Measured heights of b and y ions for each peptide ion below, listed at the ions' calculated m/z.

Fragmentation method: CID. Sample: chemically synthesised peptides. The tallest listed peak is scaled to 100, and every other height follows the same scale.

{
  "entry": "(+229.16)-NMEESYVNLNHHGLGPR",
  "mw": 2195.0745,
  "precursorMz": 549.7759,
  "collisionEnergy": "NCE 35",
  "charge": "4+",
  "mz_array": [318.682, 329.193, 334.186, 344.213, 372.200, 387.212, 405.223, 442.277, 444.233, 459.578, 475.254, 488.588, 499.299, 500.775, 531.602, 557.797, 585.609, 604.296, 607.331, 623.303, 636.358, 674.662, 688.863, 732.379, 733.339, 773.417, 796.900, 820.371, 861.421, 887.459, 983.434, 1082.503],
  "intensity_array": [1, 4, 2, 6, 6, 8, 15, 3, 14, 19, 22, 24, 11, 13, 10, 35, 1, 25, 100, 3, 10, 1, 24, 49, 33, 3, 18, 21, 2, 3, 15, 1],
  "ann": ["y(6)²⁺", "y(3)", "y(9)³⁺", "b(1)", "y(10)³⁺", "y(7)²⁺", "y(11)³⁺", "y(4)", "y(8)²⁺", "y(12)³⁺", "b(2)", "y(13)³⁺", "y(5)", "y(9)²⁺", "y(14)³⁺", "y(10)²⁺", "b(13)³⁺", "b(3)", "y(11)²⁺", "b(14)³⁺", "y(6)", "b(16)³⁺", "y(12)²⁺", "y(13)²⁺", "b(4)", "y(7)", "y(14)²⁺", "b(5)", "y(15)²⁺", "y(8)", "b(6)", "b(7)"]
}

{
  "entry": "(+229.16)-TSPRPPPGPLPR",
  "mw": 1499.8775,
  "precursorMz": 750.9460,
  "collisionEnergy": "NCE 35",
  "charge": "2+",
  "mz_array": [272.172, 318.695, 331.218, 367.221, 385.256, 415.748, 418.250, 433.258, 482.309, 510.295, 515.303, 542.325, 558.822, 585.841, 615.364, 636.383, 663.890, 671.404, 733.436, 768.457, 830.488, 865.509, 962.562, 1019.584, 1083.642, 1229.720, 1326.773],
  "intensity_array": [5, 1, 8, 1, 2, 3, 12, 2, 3, 2, 4, 18, 7, 5, 23, 8, 12, 75, 53, 3, 100, 2, 1, 5, 5, 22, 13],
  "ann": ["y(2)", "y(6)²⁺", "b(1)", "y(7)²⁺", "y(3)", "y(8)²⁺", "b(2)", "b(6)²⁺", "y(4)", "b(8)²⁺", "b(3)", "y(10)²⁺", "b(9)²⁺", "y(11)²⁺", "b(10)²⁺", "y(6)", "b(11)²⁺", "b(4)", "y(7)", "b(5)", "y(8)", "b(6)", "b(7)", "b(8)", "y(10)", "b(10)", "b(11)"]
}

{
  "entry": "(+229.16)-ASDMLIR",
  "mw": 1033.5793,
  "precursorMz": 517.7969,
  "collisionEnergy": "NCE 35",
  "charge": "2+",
  "mz_array": [175.119, 288.203, 301.207, 388.239, 401.287, 503.266, 532.328, 634.307, 647.354, 734.387, 747.391, 860.475],
  "intensity_array": [13, 3, 4, 2, 1, 100, 89, 13, 1, 5, 37, 27],
  "ann": ["y(1)", "y(2)", "b(1)", "b(2)", "y(3)", "b(3)", "y(4)", "b(4)", "y(5)", "y(6)", "b(5)", "b(6)"]
}

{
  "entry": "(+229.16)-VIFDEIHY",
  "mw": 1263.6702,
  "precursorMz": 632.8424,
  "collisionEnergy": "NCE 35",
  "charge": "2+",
  "mz_array": [319.140, 329.239, 432.224, 442.323, 542.305, 561.267, 589.391, 704.418, 823.362, 833.461, 936.446, 946.545],
  "intensity_array": [30, 4, 12, 4, 48, 9, 3, 29, 1, 53, 2, 100],
  "ann": ["y(2)", "b(1)", "y(3)", "b(2)", "b(7)²⁺", "y(4)", "b(3)", "b(4)", "y(6)", "b(5)", "y(7)", "b(6)"]
}

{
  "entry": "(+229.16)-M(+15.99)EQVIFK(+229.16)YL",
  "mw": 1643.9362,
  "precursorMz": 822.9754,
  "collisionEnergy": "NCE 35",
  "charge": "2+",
  "mz_array": [377.206, 506.248, 570.355, 634.307, 634.876, 652.423, 675.896, 733.375, 757.428, 799.492, 846.459, 912.576, 993.528, 1011.644, 1139.703, 1268.745],
  "intensity_array": [9, 18, 21, 16, 4, 39, 100, 29, 76, 71, 28, 59, 16, 29, 41, 26],
  "ann": ["b(1)", "b(2)", "y(7)²⁺", "b(3)", "y(8)²⁺", "y(3)", "b(7)²⁺", "b(4)", "b(8)²⁺", "y(4)", "b(5)", "y(5)", "b(6)", "y(6)", "y(7)", "y(8)"]
}

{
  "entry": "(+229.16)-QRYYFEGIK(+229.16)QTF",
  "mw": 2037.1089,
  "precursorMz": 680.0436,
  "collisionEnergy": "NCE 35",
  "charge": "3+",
  "mz_array": [257.669, 267.134, 339.200, 358.229, 376.729, 395.193, 420.732, 461.782, 494.266, 514.330, 526.303, 558.787, 587.298, 599.837, 643.840, 752.450, 822.469, 840.457, 865.534, 886.498, 922.556, 937.022, 987.525, 1051.599, 1116.568, 1173.589, 1198.667, 1286.673, 1361.730, 1524.794],
  "intensity_array": [9, 5, 3, 3, 2, 2, 8, 2, 15, 17, 2, 100, 39, 3, 36, 38, 50, 11, 8, 27, 48, 5, 5, 11, 9, 6, 3, 6, 3, 2],
  "ann": ["b(2)²⁺", "y(2)", "b(3)²⁺", "b(1)", "y(4)²⁺", "y(3)", "b(4)²⁺", "y(6)²⁺", "b(5)²⁺", "b(2)", "y(7)²⁺", "b(6)²⁺", "b(7)²⁺", "y(8)²⁺", "b(8)²⁺", "y(4)", "b(9)²⁺", "b(4)", "y(5)", "b(10)²⁺", "y(6)", "b(11)²⁺", "b(5)", "y(7)", "b(6)", "b(7)", "y(8)", "b(8)", "y(9)", "y(10)"]
}

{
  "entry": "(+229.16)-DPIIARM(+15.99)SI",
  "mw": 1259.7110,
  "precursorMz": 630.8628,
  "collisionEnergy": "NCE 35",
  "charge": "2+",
  "mz_array": [345.197, 448.282, 668.418, 916.528],
  "intensity_array": [100, 15, 8, 100],
  "ann": ["b(1)", "b(6)²⁺", "b(4)", "y(8)"]
}

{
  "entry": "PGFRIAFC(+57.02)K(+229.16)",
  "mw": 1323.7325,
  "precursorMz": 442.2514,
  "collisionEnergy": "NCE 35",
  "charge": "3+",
  "mz_array": [155.081, 229.629, 268.657, 286.171, 321.690, 342.191, 376.276, 377.710, 395.224, 458.251, 475.239, 512.302, 536.306, 571.335, 585.836, 614.347, 642.372, 683.375, 789.441],
  "intensity_array": [2, 1, 9, 9, 17, 11, 24, 5, 14, 2, 7, 3, 23, 2, 39, 100, 11, 7, 5],
  "ann": ["b(2)", "b(4)²⁺", "y(2)²⁺", "b(5)²⁺", "b(6)²⁺", "y(3)²⁺", "y(1)", "y(4)²⁺", "b(7)²⁺", "b(4)", "b(8)²⁺", "y(6)²⁺", "y(2)", "b(5)", "y(7)²⁺", "y(8)²⁺", "b(6)", "y(3)", "b(7)"]
}